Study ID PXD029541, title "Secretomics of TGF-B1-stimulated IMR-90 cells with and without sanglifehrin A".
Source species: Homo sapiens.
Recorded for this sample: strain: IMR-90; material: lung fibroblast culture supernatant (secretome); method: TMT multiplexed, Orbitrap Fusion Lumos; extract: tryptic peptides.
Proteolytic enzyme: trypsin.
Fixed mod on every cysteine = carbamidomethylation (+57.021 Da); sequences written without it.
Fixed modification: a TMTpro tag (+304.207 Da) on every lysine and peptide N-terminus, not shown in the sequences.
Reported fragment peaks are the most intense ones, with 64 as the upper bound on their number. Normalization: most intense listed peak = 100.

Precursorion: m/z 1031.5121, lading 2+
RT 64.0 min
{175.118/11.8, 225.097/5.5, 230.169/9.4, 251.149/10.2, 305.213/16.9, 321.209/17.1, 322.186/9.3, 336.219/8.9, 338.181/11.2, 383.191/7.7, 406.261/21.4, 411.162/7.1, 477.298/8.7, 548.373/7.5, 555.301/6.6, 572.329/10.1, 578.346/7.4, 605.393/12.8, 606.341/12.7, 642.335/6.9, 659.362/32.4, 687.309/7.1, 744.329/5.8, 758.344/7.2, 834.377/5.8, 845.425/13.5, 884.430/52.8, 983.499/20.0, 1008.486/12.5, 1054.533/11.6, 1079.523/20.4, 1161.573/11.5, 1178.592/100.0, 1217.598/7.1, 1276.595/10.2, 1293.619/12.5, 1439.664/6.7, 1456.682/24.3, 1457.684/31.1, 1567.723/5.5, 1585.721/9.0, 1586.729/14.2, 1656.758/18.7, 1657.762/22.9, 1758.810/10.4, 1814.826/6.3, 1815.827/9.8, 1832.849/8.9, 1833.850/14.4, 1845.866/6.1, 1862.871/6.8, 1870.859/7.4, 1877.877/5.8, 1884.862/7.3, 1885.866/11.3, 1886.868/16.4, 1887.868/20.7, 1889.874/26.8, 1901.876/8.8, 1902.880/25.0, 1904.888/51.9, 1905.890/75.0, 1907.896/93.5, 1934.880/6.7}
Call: TAEYDVAYGESHLFR
Match probability: 99%
Other candidates: none close
Chemical formula: C87[13C]7H137N21[15N]2O29
Error: -1.5 ppm
Explained intensity: 53%
Cleavages seen: 12 of 14
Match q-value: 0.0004
Protein match: Collagen alpha-1(VI) chain (COL6A1, P12109)
Species: Homo sapiens
Explained peaks:
175.12 y1
225.10 SH internal
251.15 HL internal
305.21 intact tag
322.19 y2
338.18 SHL internal
406.26 b1
411.16 GESH internal
477.30 b2
555.30 y4-NH3
572.33 y4
578.35 a3
606.34 b3
642.34 y5-NH3
659.36 y5
845.43 y7
884.43 b5
983.50 b6
1008.49 y8
1054.53 b7
1079.52 y9
1161.57 y10-NH3
1178.59 y10
1217.60 b8
1276.60 y11-NH3
1293.62 y11
1439.66 y12-NH3
1456.68 y12
1457.68 y12 13C
1567.72 y13-H2O
1585.72 y13
1586.73 y13 13C
1656.76 y14
1657.76 y14 13C